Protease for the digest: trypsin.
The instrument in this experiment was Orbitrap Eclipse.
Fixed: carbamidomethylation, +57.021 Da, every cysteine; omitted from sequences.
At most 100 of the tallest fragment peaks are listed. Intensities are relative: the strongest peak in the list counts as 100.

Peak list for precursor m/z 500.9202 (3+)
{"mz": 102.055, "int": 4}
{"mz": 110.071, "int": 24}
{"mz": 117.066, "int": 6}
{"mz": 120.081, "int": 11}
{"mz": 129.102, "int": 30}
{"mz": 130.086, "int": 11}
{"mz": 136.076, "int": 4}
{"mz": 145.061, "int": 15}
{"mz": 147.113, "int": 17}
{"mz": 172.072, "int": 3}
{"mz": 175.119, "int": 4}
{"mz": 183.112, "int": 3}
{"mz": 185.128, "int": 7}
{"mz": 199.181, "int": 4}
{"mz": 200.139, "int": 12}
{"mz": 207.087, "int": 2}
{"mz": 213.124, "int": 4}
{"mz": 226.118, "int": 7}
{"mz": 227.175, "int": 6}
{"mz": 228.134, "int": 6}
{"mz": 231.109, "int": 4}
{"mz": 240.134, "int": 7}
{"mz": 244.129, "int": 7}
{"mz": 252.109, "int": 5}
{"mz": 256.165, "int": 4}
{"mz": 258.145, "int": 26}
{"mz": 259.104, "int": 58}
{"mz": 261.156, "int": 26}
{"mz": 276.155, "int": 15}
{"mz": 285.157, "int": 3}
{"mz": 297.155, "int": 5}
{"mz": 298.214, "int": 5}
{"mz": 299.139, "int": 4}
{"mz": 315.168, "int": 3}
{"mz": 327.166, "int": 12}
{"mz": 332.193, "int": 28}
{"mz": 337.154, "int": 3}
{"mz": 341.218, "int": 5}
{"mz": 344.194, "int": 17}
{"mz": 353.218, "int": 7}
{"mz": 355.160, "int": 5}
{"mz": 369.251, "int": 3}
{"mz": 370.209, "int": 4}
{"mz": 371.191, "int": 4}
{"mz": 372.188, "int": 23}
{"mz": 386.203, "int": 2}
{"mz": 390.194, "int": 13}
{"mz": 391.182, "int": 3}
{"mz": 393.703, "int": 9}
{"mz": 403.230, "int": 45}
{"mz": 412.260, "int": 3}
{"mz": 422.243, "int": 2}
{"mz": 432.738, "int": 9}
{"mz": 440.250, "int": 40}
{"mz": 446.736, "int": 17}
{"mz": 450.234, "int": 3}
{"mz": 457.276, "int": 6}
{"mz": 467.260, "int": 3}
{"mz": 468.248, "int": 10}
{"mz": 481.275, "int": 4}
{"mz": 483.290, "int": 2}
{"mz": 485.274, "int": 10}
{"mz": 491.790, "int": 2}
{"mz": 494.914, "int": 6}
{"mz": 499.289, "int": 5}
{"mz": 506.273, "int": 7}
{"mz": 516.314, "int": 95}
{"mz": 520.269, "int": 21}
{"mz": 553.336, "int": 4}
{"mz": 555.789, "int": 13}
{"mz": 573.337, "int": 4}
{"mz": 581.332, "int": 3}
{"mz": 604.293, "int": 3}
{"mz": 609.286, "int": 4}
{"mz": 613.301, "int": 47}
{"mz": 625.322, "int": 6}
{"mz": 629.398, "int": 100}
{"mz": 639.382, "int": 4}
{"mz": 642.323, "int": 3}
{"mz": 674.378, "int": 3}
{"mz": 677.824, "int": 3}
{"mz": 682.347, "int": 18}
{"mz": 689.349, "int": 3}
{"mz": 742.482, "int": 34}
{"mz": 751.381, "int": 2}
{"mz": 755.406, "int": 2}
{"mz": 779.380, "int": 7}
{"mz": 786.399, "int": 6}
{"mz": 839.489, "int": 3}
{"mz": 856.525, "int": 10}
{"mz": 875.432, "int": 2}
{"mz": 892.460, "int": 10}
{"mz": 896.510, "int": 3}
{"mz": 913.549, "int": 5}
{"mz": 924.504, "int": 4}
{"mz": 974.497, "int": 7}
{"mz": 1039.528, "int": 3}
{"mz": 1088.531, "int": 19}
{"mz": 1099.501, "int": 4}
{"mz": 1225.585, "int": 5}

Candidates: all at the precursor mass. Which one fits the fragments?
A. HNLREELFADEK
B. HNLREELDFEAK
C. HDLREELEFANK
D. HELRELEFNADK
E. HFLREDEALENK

The answer is A.

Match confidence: confident, 99%
Peak identities: 147.113 = y1+; 276.155 = y2+; 391.182 = y3+; 609.286 = y5+; 625.322 = y10++; 682.347 = y11++; 252.109 = b2+; 779.380 = b6+; 390.194 = b6++; 892.460 = b7+; 446.736 = b7++; 1039.528 = b8+; 520.269 = b8++; 555.789 = b9++; 1225.585 = b10+; 613.301 = b10++; 677.824 = b11++; 129.102 = y1-H2O+; 130.086 = y1-NH3+; 258.145 = y2-H2O+; 875.432 = b7-NH3+; 604.293 = b10-H2O++; 751.381 = a6+; 494.914 = parent-H2O+++; 102.055 = Imm-E; 110.071 = Imm-H; 120.081 = Imm-F
Probably co-isolated: SGNLLLAANK/2 at m/z 500.79, with 145.061 = b2+; 259.104 = b3+; 261.156 = y2+; 332.193 = y3+; 372.188 = b4+; 403.230 = y4+; 485.274 = b5+; 516.314 = y5+; 629.398 = y6+; 742.482 = y7+; 856.525 = y8+; 913.549 = y9+